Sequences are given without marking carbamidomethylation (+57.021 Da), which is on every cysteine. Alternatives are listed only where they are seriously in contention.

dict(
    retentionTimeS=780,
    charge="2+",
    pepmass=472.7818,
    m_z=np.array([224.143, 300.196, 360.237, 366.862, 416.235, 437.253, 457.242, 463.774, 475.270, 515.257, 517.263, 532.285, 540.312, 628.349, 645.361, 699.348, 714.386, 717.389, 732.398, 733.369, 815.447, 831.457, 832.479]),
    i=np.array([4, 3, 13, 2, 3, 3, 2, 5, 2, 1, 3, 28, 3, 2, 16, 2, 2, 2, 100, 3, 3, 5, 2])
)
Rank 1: LVSIGDKGR
Conf.: 99%
Monoisotopic mass: 943.5451 Da
Mass error: +4.2 ppm
Matched intensity: 87%
Cleavages seen: 6 of 8
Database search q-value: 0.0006
Residues whose order the peaks leave open: K7-R9
Fragment ions: b3 at 300.20, y3 at 360.24, y8++ at 416.24, precursor-H2O++ at 463.77, y4 at 475.27, y5-NH3 at 515.26, y5 at 532.29, y6-NH3 at 628.35, y6 at 645.36, y7-H2O at 714.39, y7 at 732.40, y8 at 831.46

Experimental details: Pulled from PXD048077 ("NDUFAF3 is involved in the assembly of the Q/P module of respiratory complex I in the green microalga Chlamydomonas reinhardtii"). Sample organism: Chlamydomonas reinhardtii. Experimental condition: material: purified mitochondria; extract: immunoprecipitation eluate. Digested with trypsin. The instrument was Q Exactive.